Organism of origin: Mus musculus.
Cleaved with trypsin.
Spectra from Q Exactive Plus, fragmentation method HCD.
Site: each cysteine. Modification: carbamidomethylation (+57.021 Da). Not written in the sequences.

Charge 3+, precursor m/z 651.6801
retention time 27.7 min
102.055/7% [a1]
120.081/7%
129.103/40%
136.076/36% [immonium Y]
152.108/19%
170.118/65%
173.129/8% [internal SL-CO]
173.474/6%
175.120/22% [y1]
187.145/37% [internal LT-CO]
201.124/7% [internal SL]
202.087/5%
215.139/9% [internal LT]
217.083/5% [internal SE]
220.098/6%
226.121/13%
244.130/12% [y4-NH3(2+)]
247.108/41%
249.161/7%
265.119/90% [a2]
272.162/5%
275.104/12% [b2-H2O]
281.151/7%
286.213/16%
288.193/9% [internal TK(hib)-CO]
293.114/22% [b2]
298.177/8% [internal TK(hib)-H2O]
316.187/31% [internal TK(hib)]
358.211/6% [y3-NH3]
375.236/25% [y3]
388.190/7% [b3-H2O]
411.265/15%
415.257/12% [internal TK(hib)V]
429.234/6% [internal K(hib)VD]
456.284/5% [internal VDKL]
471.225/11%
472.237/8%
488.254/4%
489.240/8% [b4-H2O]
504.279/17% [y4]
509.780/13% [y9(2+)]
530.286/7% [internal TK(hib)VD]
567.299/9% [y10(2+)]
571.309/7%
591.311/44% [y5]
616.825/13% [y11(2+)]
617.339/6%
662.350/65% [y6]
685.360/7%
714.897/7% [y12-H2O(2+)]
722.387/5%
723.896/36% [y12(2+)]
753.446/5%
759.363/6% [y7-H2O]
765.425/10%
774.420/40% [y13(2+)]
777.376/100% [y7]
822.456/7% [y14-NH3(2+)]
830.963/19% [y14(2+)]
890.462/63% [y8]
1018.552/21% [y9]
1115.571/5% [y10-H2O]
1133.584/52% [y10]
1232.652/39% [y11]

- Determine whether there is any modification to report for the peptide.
  The answer is yes: hydroxyisobutyrylation on K5.

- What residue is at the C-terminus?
  R, that is, arginine.

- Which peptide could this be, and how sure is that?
  EYLTK(hib)VDKLDASESLR (prob. 0.90)

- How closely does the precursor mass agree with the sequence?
  Theory gives m/z 651.6774; the error is then +4.2 ppm.

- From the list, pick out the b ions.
  b2.

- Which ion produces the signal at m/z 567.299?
  The signal at m/z 567.299 is annotated y10(2+): the last 10 residues (DKLDASESLR), charge 2+.